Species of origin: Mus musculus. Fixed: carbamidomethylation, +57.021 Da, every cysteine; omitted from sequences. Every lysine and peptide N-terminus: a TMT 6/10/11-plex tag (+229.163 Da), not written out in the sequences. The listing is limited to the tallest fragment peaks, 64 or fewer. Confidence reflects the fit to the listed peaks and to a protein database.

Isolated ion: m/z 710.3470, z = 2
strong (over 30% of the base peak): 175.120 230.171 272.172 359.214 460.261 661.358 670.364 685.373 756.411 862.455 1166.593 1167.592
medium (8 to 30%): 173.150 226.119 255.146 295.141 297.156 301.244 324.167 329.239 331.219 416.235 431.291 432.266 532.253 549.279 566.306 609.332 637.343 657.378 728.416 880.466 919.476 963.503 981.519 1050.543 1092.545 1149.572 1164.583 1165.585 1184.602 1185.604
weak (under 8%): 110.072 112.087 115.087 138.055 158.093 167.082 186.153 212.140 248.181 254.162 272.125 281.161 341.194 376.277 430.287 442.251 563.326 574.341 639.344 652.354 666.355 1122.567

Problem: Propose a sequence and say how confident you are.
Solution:
1) Q(+0.98)TPQAPQS(+79.97)PR [99%]

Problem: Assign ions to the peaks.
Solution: 175.120 [y1], 272.172 [y2], 359.214 [b1], 460.261 [b2], 685.373 [b4], 756.411 [b5], 981.519 [b7], 158.093 [y1-NH3], 254.162 [y2-H2O], 255.146 [y2-NH3], 341.194 [y3-H3PO4], 566.306 [y5-H3PO4], 637.343 [y6-H3PO4], 862.455 [y8-H3PO4], 442.251 [b2-H2O], 963.503 [b7-H2O], 1050.543 [b8-H3PO4], 331.219 [a1], 432.266 [a2], 657.378 [a4], 728.416 [a5], 661.358 [p-H3PO4 2+], 226.119 [int. PQ], 297.156 [int. PQA], 112.087 [R-NH3 immonium], 230.171 [cleaved tag]